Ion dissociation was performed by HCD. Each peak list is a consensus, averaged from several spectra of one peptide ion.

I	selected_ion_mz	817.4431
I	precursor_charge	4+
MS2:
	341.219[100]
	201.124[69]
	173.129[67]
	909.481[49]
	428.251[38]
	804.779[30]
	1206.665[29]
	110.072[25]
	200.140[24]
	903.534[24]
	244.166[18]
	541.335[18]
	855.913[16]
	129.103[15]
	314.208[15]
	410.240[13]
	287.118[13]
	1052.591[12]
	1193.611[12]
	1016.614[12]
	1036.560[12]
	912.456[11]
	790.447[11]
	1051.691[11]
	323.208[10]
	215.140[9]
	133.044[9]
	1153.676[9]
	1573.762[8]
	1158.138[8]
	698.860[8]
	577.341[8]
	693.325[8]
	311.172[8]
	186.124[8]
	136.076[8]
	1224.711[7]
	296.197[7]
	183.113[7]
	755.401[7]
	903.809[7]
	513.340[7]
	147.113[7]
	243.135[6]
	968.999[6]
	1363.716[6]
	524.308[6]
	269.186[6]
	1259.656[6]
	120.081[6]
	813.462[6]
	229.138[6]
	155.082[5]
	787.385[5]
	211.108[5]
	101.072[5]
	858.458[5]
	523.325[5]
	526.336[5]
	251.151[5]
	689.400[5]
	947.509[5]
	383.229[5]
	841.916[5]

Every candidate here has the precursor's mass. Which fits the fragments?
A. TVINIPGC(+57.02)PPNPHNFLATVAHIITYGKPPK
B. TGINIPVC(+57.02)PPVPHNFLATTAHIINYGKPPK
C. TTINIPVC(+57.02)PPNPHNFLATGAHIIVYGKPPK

(A)
Matches (b and y ions) = 21 for A, 8 for B and 5 for C.

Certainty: firm
Peak labels: 147.113 (y1) | 244.166 (y2) | 341.219 (y3) | 526.336 (y5) | 689.400 (y6) | 790.447 (y7) | 903.534 (y8) | 1016.614 (y9) | 1153.676 (y10) | 577.341 (y10^2+) | 1224.711 (y11) | 1052.591 (y19^2+) | 1158.138 (y21^2+) | 1206.665 (y22^2+) | 804.779 (y22^3+) | 1363.716 (y25^2+) | 909.481 (y25^3+) | 201.124 (b2) | 314.208 (b3) | 428.251 (b4) | 541.335 (b5) | 129.103 (y1-H2O) | 323.208 (y3-H2O) | 183.113 (b2-H2O) | 296.197 (b3-H2O) | 410.240 (b4-H2O) | 523.325 (b5-H2O) | 524.308 (b5-NH3) | 173.129 (a2) | 513.340 (a5) | 155.082 (internal-PG) | 186.124 (internal-GK) | 215.140 (internal-IT) | 251.151 (internal-HI) | 110.072 (imm(H)) | 120.081 (imm(F)) | 133.044 (imm(C(cam))) | 136.076 (imm(Y))